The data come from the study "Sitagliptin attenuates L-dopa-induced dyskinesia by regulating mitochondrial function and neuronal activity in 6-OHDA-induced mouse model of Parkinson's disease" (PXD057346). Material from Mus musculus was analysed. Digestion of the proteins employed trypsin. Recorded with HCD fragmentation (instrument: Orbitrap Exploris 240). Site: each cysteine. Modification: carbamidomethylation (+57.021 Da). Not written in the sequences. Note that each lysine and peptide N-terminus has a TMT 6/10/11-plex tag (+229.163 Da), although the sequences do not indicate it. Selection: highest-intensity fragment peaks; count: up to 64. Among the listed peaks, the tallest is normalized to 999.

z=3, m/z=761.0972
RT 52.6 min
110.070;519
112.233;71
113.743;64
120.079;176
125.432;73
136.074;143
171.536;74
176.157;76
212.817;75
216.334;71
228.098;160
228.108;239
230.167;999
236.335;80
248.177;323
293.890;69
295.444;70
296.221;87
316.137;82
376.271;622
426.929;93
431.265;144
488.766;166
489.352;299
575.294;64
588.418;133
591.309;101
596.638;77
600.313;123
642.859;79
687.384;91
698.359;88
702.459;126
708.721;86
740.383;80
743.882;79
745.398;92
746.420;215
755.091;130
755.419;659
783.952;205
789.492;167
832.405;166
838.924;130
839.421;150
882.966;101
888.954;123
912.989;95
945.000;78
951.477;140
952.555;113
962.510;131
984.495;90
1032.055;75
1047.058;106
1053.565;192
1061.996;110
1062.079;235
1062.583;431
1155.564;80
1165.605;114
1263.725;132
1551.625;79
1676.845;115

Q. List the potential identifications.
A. AREEFRPTIYSNVIK
Confidence: 0.99

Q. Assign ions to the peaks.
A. 376.271 y1; 489.352 y2; 588.418 y3; 702.459 y4; 789.492 y5; 952.555 y6; 1263.725 y9; 783.952 y11^2; 912.989 y13^2; 698.359 b4-NH3; 600.313 b8-NH3^2; 1676.845 b12-NH3; 838.924 b12-NH3^2; 945.000 b14-NH3^2; 755.091 p-H2O^3; 755.419 p-NH3^3; 120.079 F immonium; 136.074 Y immonium; 230.167 cleaved tag; 839.421 b12-NH3^2 13C